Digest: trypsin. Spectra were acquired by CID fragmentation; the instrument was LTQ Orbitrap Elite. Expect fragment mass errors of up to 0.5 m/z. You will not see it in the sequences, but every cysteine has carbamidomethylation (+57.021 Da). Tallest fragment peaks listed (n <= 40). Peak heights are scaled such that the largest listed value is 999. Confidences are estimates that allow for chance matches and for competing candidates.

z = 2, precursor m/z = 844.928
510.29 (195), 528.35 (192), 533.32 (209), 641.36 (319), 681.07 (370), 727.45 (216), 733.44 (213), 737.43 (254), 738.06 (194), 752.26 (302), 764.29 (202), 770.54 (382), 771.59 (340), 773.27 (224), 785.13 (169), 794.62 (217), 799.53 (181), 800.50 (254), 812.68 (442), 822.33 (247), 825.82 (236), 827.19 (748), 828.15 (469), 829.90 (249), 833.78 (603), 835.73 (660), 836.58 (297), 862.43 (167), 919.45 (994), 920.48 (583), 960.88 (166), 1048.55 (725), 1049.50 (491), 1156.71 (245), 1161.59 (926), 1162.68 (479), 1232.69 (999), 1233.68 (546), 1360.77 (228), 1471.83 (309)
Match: GSALKALEGEAEWEAK (0.99)
Elemental formula: C74H117N19O26; Calculated monoisotopic mass: 1687.8417 Da; Share of listed intensity explained: 65%; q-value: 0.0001; Neutral mass: 1687.841 Da; Stretches of unproven order: G1-S2, A11-E12, W13-E14, A15-K16
Peak annotations: 510.29 = b6-H2O+; 528.35 = b6+; 533.32 = y4+; 641.36 = b7+; 681.07 = y12++; 733.44 = y6+; 737.43 = y13++; 770.54 = b8+; 773.27 = y14++; 799.53 = a9+; 835.73 = p-H2O++; 862.43 = y7+; 919.45 = y8+; 920.48 = y8+ 13C; 1048.55 = y9+; 1049.50 = y9+ 13C; 1156.71 = b12+; 1161.59 = y10+; 1162.68 = y10+ 13C; 1232.69 = y11+; 1233.68 = y11+ 13C; 1360.77 = y12+; 1471.83 = b14+